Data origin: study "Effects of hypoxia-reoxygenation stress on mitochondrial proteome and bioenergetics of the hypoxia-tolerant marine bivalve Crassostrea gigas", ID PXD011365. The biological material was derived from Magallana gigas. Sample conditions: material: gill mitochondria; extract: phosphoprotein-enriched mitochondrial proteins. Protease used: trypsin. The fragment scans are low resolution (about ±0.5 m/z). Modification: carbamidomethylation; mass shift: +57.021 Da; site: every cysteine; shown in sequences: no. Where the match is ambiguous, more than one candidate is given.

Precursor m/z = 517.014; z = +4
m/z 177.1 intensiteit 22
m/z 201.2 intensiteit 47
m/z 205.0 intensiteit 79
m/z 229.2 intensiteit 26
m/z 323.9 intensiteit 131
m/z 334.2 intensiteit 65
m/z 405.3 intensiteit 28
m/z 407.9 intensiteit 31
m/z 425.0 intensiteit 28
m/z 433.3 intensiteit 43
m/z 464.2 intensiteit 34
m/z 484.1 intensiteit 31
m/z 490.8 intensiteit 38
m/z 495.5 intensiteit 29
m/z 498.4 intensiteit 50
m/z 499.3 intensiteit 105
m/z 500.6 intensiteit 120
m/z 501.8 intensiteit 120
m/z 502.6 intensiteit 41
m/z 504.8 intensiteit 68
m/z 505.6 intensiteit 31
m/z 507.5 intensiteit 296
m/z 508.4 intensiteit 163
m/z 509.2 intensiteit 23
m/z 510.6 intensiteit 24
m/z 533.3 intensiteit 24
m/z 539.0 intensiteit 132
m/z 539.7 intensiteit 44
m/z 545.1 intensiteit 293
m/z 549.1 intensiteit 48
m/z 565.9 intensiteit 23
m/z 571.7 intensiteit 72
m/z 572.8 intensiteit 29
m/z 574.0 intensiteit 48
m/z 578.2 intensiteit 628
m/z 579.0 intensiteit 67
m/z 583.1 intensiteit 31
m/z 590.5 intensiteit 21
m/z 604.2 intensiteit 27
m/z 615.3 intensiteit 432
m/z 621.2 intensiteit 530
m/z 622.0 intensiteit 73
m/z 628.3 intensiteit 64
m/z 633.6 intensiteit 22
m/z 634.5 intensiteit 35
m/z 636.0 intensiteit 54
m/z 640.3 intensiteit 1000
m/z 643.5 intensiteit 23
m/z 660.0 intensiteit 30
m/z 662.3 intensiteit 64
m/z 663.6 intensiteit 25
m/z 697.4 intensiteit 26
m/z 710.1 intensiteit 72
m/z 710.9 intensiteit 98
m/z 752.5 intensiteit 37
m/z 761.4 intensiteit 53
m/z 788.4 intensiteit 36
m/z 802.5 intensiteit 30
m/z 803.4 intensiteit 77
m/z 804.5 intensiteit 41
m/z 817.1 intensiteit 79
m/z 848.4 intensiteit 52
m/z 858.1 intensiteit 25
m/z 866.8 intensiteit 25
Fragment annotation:
mz,ion
533.3,y4
323.9,y5^2+
761.4,y6
615.3,y10^2+
545.1,y13^3+
578.2,y14^3+
621.2,y15^3+
640.3,y16^3+
205.0,b2
433.3,b4
539.0,y13-18^3+
177.1,a2
500.6,y8-18^2+ or y8-17^2+
Best match: FGEVENCVLKQDLETKR (0.99)
Mods: only the fixed ones
Chemical formula: C88H145N25O30S
Calculated mass: 2064.0310 Da
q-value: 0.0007
Stretches of unproven order: E5-C7, V8-Q11, E14-R17